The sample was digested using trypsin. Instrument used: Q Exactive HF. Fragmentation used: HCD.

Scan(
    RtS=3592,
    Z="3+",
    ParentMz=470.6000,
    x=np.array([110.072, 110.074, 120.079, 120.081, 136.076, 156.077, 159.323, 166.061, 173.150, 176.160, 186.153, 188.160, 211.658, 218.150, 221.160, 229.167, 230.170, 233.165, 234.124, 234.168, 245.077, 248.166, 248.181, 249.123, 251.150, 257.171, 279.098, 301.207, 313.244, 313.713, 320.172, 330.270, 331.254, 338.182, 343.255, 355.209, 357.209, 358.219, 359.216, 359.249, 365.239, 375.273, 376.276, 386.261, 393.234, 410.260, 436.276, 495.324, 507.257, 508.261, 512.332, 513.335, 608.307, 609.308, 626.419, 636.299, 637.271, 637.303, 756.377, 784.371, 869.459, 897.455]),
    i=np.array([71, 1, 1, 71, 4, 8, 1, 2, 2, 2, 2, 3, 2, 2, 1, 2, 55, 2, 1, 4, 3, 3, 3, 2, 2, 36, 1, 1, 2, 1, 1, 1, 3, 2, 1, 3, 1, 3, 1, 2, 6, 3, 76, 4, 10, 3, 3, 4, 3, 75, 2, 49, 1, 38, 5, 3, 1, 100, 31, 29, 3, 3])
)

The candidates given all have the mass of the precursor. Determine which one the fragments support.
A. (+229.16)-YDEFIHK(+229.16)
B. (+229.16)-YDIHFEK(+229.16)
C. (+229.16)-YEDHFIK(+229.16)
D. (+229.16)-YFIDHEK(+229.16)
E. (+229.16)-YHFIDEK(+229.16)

Candidate A, (+229.16)-YDEFIHK(+229.16). Matched b and y fragment ions: 10 for A, 3 for B, 3 for C, 2 for D and 2 for E.

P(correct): 99%
Explained peaks: b3 637.303 | y1 376.276 | b2 508.261 | imm. F 120.081 | imm. H 110.072 | whole tag 230.170 | y2 513.335 | a3 609.308 | y2 2+ 257.171 | a4 756.377 | b4 784.371 | b1 393.234 | a1 365.239 | y3 626.419 | imm. Y 136.076 | y2-H2O 495.324 | b5 897.455 | internal DE 245.077 | a5 869.459 | y1-NH3 359.249 | internal IH 251.150 | y3 2+ 313.713